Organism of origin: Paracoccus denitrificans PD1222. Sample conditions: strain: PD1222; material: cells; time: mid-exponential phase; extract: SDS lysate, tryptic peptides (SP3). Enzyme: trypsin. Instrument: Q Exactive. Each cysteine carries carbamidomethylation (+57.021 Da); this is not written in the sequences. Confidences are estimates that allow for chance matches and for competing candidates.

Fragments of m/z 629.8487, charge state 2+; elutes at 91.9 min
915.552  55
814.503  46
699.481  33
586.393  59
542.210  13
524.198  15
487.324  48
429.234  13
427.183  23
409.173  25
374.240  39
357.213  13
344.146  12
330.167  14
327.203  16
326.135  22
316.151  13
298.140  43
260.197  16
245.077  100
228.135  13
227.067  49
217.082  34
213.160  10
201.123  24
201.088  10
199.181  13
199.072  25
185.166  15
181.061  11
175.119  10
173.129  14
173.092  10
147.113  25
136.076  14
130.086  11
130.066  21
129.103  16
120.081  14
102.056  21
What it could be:
1. EDVTDIVLNLK | 99%
Modifications: none
Chemical formula: C55H95N13O20
Monoisotopic mass: 1257.6816 Da
Precursor error: +1.0 ppm
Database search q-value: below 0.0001
Source protein: DNA-directed RNA polymerase subunit alpha (rpoA, A1B052)
Location: 79-89
Order taken from the database: E1-D2
Peak labels:
y1	147.113
y2	260.197
y3	374.240
y4	487.324
y5	586.393
y6	699.481
y7	814.503
y8	915.552
b2	245.077
b3	344.146
y1-18	129.103
y1-17	130.086
y3-17	357.213
b2-18	227.067
b3-18	326.135
b4-18	427.183
b5-18	542.210
a1	102.056
a2	217.082
a3	316.151
int. VT-28	173.129
int. IV-28	185.166
int. VT	201.123
int. IV	213.160
int. LN	228.135
int. VLN	327.203
int. TDI	330.167
int. VTDI	429.234